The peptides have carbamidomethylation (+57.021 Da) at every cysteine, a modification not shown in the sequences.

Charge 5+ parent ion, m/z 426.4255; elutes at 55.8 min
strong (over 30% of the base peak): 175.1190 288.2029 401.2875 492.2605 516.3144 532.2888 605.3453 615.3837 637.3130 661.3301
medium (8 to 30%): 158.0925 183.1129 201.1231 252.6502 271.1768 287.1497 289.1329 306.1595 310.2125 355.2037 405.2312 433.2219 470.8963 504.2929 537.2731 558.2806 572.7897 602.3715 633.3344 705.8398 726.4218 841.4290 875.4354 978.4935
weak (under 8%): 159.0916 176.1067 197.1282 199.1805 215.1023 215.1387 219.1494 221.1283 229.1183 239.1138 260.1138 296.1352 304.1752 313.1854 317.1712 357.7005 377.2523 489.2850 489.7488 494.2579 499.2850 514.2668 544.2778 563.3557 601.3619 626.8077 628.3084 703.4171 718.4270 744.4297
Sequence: GTHHAWRGGLAEHILSVMR
P(correct): 50%
Other candidates: GTHHAWRGGLAEHLLSVMR, probability 50%
Neutral mass: 2127.091 Da
Peak labels for the leading candidate: 492.2605 [y4], 605.3453 [y5], 175.1190 [y1], 637.3130 [b12^2+], 306.1595 [y2], 405.2312 [y3], 572.7897 [b11^2+], 470.8963 [b13^3+], 289.1329 [y2-NH3], 633.3344 [y12-NH3^2+], 537.2731 [b10^2+], 158.0925 [y1-NH3], 705.8398 [b13^2+], 718.4270 [y6], 296.1352 [b3], 628.3084 [b12-H2O^2+], 159.0916 [Imm-W]
Probably co-isolated: FREVEVDLLR/3 at m/z 425.91, with 288.2029 [y2], 304.1752 [b2], 401.2875 [y3], 433.2219 [b3], 516.3144 [y4], 532.2888 [b4], 615.3837 [y5], 661.3301 [b5], 744.4297 [y6]

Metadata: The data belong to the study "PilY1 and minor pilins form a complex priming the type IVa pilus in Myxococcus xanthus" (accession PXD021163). Sample source (organism): Myxococcus xanthus DK 1622. Sample conditions: strain: DK1622 derivative. The sample was digested using trypsin. Instrument = Q Exactive.